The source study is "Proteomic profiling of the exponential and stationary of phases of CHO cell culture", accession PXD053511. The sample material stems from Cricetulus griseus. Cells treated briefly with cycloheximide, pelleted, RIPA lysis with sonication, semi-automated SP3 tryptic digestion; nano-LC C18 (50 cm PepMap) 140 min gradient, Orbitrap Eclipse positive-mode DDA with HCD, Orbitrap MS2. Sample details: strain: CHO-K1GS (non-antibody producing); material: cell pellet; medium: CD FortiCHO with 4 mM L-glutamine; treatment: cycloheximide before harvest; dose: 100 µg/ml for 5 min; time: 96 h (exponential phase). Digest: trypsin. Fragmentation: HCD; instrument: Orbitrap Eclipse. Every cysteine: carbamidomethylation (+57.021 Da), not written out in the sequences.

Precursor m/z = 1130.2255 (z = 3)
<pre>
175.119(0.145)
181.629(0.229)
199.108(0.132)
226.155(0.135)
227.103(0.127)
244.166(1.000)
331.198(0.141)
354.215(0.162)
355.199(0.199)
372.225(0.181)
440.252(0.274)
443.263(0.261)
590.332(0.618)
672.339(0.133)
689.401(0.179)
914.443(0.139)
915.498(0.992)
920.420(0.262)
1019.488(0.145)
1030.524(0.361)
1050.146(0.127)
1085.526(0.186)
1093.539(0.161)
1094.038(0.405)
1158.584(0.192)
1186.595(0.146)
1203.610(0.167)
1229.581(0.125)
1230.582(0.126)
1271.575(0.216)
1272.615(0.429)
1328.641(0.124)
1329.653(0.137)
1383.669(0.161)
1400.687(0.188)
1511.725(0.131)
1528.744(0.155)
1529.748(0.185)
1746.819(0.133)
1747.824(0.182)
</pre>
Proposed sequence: AASSASLSNMVLAPTLQSMQQNQDPEVFAQPK
Confidence: highly likely, 90%
Monoisotopic mass: 3387.6439 Da
Precursor error: +3.2 ppm
Observed mass: 3387.655 Da
Residues the ladder does not order: A1-M10, L12-A13, P14-Q17, S18-M19, Q21-N22, P25-E26, P31-K32
Annotated peaks: 244.166 [y2], 915.498 [y8], 590.332 [y5], 1094.038 [y19^2 iso1], 1030.524 [y9], 440.252 [internal PTLQ], 920.420 [b10], 443.263 [y4], 355.199 [y3-NH3], 1158.584 [y10], 1400.687 [y12], 1529.748 [y13 iso1], 1747.824 [y15 iso1], 372.225 [y3], 689.401 [y6], 1203.610 [b13], 354.215 [y3-H2O], 1093.539 [y19^2], 1528.744 [y13], 1019.488 [b11], 226.155 [y2-H2O], 672.339 [internal PEVFAQ], 1746.819 [y15], 199.108 [internal PT], 1511.725 [y13-NH3], 227.103 [internal PE]